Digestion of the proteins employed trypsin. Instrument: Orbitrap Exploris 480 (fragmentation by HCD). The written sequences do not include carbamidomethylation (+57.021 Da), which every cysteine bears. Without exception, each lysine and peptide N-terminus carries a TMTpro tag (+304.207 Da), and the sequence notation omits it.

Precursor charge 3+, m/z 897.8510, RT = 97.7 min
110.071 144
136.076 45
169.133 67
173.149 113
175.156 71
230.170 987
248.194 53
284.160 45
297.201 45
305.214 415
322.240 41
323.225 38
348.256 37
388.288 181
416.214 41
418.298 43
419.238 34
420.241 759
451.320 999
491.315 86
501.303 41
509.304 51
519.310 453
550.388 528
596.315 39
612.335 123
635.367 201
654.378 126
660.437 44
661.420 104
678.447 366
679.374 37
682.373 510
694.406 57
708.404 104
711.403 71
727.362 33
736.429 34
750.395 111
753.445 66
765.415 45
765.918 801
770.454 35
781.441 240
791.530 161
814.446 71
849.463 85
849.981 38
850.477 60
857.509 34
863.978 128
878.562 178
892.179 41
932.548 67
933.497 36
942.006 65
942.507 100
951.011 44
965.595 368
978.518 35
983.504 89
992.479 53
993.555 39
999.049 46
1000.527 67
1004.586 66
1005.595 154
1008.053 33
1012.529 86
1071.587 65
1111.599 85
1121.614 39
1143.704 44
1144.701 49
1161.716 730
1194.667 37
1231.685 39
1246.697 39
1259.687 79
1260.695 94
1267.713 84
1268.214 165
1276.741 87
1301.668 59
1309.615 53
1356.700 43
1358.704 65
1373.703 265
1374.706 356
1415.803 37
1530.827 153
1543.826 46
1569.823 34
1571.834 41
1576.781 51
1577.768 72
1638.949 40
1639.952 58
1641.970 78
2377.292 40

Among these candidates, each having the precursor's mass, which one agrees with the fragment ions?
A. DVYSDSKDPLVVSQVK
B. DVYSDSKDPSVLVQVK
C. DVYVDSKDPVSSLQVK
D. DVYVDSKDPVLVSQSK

Answer: C
Matched b and y ions per candidate: 8 for A, 8 for B, 22 for C and 17 for D.

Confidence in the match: near certain, 99%
Fragment annotation: 136.076 imm. Y, 284.160 internal PVS, 305.214 whole tag, 416.214 internal SSLQ, 420.241 b1, 451.320 y1, 491.315 a2, 501.303 b2-H2O, 519.310 b2, 550.388 y2, 612.335 internal PVSSLQ, 635.367 internal DSK, 654.378 a3, 660.437 y3-H2O, 661.420 y3-NH3, 678.447 y3, 682.373 b3, 708.404 b7++, 750.395 internal DSKD, 753.445 a4, 765.918 b8++, 781.441 b4, 791.530 y4, 814.446 b9++, 863.978 b10++, 878.562 y5, 892.179 p-NH3+++, 942.006 b12-H2O++, 942.507 b12-H2O++ isotope, 951.011 b12++, 965.595 y6, 983.504 b6, 1005.595 y13++, 1071.587 b14++, 1143.704 y8-H2O, 1144.701 y8-H2O isotope, 1161.716 y8, 1276.741 y9, 1415.803 b7, 1530.827 b8